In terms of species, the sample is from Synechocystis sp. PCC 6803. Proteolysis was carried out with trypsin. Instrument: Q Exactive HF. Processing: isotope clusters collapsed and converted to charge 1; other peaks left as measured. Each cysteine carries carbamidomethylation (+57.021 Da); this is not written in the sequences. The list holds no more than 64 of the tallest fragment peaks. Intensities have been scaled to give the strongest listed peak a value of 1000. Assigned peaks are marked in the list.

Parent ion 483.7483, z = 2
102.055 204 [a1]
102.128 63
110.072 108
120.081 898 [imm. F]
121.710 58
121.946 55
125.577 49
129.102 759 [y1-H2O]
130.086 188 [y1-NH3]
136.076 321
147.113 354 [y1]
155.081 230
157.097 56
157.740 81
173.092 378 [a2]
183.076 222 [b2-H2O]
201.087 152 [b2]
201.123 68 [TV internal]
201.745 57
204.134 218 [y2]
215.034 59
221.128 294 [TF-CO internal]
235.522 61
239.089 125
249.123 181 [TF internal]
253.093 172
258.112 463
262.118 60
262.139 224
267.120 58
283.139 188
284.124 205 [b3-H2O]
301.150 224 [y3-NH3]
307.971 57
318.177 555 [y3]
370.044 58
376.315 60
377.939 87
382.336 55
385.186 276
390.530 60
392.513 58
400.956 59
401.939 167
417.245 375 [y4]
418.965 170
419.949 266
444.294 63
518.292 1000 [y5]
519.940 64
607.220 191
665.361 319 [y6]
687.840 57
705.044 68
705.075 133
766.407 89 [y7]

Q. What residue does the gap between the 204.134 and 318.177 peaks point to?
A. The difference is 114.043, which corresponds to asparagine (N), residue mass 114.043.

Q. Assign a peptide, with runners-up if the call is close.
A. EATFTVNGK [99%]

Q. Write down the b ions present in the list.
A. b2.

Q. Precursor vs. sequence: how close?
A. Calculated m/z 483.7482 implies an error of +0.2 ppm.

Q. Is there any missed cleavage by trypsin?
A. Zero missed sites.